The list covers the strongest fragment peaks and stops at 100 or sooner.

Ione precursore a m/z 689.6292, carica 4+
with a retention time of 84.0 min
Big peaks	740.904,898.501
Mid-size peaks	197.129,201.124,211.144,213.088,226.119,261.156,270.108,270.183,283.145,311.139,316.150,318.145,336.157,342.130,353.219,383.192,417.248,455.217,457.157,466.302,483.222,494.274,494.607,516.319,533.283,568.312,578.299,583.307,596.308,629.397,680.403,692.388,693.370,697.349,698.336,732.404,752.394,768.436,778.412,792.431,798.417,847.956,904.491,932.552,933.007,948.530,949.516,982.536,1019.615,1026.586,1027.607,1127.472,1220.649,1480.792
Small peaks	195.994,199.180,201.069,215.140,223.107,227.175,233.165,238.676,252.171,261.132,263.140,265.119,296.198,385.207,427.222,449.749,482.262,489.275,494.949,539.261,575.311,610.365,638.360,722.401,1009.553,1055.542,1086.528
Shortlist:
- ATYFLPVVGLVDPDELKPGDLVGVNK (prob. 0.99)
Modifications: none | Formula: C128H203N29O38 | Calculated mass: 2754.4844 Da | Precursor error: +1.2 ppm | Backbone bonds with an ion: 17 of 25 | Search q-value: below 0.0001 | Precursor neutral mass: 2754.488 Da
Interpreted peaks: 197.13 [internal PV], 211.14 [internal LP], 213.09 [internal DP], 261.16 [y2], 265.12 [internal TY], 270.11 [internal PGD], 270.18 [internal VGL], 283.15 [internal YF-28], 296.20 [internal PVV], 311.14 [internal YF], 318.15 [b3-18], 336.16 [b3], 342.13 [internal PDE], 353.22 [internal PVVG], 383.19 [internal PGDL], 385.21 [internal GLVD], 417.25 [y4], 449.75 [y9^2], 455.22 [internal PDEL], 457.16 [internal DPDE], 466.30 [internal PVVGL], 482.26 [internal PGDLV], 483.22 [b4], 494.27 [y14^3], 494.61 [y14^3 iso1], 516.32 [y5], 568.31 [a5], 578.30 [b5-18], 583.31 [internal PDELK], 596.31 [b5], 629.40 [y6], 692.39 [y13^2], 693.37 [b6], 732.40 [y14-17^2], 740.90 [y14^2], 792.43 [b7], 798.42 [y15^2], 847.96 [y16^2], 898.50 [y9], 904.49 [y17^2], 933.01 [y18^2], 948.53 [b9], 982.54 [y19^2], 1009.55 [y10-17], 1026.59 [y10], 1055.54 [b20-17^2], 1480.79 [y14]

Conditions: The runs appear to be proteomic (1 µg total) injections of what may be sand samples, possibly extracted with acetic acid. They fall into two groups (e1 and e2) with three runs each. Enzymatic digestion was performed using trypsin. Fragmentation used: HCD.